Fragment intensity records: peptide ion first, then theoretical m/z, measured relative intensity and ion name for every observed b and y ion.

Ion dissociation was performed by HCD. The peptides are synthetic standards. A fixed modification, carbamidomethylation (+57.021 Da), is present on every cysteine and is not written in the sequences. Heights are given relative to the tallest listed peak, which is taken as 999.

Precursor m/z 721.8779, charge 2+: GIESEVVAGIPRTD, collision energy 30
171.113	190	b2
300.155	100	b3
387.187	70	b4
391.194	20	y3
488.246	999	y4
516.230	100	b5
601.330	120	y5
615.298	160	b6
658.352	749	y6
714.367	70	b7
729.389	719	y7
785.404	50	b8
828.457	659	y8
842.425	60	b9
927.526	310	y9
955.509	20	b10
1056.568	80	y10
1143.600	150	y11
1272.643	60	y12

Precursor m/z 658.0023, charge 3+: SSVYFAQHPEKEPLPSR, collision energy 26
175.071	84	b2
175.119	42	y1
274.140	84	b3
359.204	28	y3
437.203	28	b4
526.790	70	y9^2
569.341	113	y5
595.320	84	y10^2
659.349	56	y11^2
694.868	324	y12^2
698.383	28	y6
702.333	42	b12^2
768.402	774	y13^2
826.478	14	y7
849.934	999	y14^2
899.468	197	y15^2
942.984	14	y16^2
1052.573	141	y9

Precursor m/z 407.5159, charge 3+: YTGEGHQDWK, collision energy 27
147.113	240	y1
265.118	148	b2
323.135	19	b6^2
333.192	999	y2
357.172	55	y5^2
385.683	185	y6^2
448.219	92	y3
450.204	92	y7^2
478.715	684	y8^2
529.239	721	y9^2
576.278	130	y4
713.337	74	y5
770.358	204	y6
899.401	19	y7
956.422	19	y8

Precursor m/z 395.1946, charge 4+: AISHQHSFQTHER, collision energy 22
185.128	40	b2
409.201	10	y6^2
436.206	50	y10^3
441.220	20	y3
452.717	40	y7^2
465.217	999	y11^3
502.911	110	y12^3
521.247	20	y8^2
542.268	30	y4
585.276	20	y9^2
670.327	20	y5

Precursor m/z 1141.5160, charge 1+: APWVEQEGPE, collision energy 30
169.097	230	b2
245.113	470	y2
302.135	320	y3
355.176	999	b3
431.177	170	y4
454.245	629	b4
559.236	160	y5
583.287	569	b5
688.278	60	y6
711.346	460	b6
787.347	50	y7
840.389	549	b7
897.410	300	b8
1070.479	60	y9